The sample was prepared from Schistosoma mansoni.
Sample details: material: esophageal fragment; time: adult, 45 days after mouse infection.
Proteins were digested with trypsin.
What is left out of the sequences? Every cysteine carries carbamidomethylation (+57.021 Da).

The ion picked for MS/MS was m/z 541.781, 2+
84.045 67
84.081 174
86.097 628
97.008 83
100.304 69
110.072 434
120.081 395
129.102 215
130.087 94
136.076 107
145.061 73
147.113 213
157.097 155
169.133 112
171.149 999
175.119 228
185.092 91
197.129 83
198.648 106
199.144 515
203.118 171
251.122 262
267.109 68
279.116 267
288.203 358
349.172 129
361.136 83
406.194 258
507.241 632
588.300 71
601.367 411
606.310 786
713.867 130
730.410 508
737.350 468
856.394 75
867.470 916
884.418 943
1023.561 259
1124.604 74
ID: VVFMVTGSDK (secure)
Modifications: none
Chemical formula: C48H79N11O15S
Protein: 6-phosphogluconolactonase (G4LV80)
Protein positions: 189-198
Protein's organism: Schistosoma mansoni
Assigned peaks: 147.113: y1 | 349.172: y3 | 406.194: y4 | 507.241: y5 | 606.310: y6 | 737.350: y7 | 884.418: y8 | 199.144: b2 | 129.102: y1-H2O | 130.087: y1-NH3 | 588.300: y6-H2O | 171.149: a2 | 145.061: int. GS | 251.122: int. FM-CO | 279.116: int. FM | 361.136: int. TGSD | 84.081: immonium K-NH3 | 120.081: immonium F